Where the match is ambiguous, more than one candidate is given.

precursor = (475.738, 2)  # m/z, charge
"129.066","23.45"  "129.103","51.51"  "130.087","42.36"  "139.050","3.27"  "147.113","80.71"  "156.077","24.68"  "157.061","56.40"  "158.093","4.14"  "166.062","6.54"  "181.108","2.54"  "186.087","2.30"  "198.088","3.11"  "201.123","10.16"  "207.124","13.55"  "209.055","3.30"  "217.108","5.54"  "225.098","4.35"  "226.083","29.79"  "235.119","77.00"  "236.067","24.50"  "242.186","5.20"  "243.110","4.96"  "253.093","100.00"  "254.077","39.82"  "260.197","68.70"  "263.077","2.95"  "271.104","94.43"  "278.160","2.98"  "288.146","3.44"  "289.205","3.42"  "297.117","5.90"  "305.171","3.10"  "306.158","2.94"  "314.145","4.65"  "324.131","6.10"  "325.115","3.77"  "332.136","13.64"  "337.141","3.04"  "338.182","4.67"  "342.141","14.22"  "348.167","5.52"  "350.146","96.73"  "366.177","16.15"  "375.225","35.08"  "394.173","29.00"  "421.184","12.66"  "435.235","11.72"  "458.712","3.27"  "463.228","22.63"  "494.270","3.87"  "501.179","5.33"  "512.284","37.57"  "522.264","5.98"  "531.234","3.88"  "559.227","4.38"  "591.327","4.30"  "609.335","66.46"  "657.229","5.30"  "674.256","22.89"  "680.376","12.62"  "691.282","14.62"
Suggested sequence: [Formyl]-QNAPHDIK (leaning)
Neutral mass: 949.461 Da
Peak assignments:
129.07 a1
129.10 y1-18
130.09 y1-17
147.11 y1
157.06 b1
158.09 internal NA-28
186.09 internal NA
207.12 internal PH-28
235.12 internal PH
242.19 y2-18
243.11 a2
253.09 b2-18
254.08 b2-17
260.20 y2
271.10 b2
305.17 y5^2
306.16 internal APH
314.15 a3
324.13 b3-18
325.12 b3-17
337.14 b6-18^2
342.14 b3
350.15 internal PHD
366.18 internal HDI
375.23 y3
394.17 b7-17^2
421.18 b4-18
463.23 internal PHDI
494.27 y4-18
512.28 y4
559.23 b5-17
591.33 y5-18
609.34 y5
674.26 b6-17
680.38 y6
691.28 b6

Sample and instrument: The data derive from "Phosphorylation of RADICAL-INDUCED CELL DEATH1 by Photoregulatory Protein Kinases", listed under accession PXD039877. The sample is from Arabidopsis thaliana. In vitro kinase assay with GST-RCD1 and GST-PPKs; SDS-PAGE, in-gel trypsin digestion, TiO2 phosphopeptide enrichment. Sample conditions: material: recombinant GST-RCD1 protein; treatment: in vitro kinase assay with GST-PPK3; extract: TiO2 phosphopeptide enrichment. The enzyme used for digestion was trypsin. How were the spectra acquired? On Q Exactive HF, using HCD.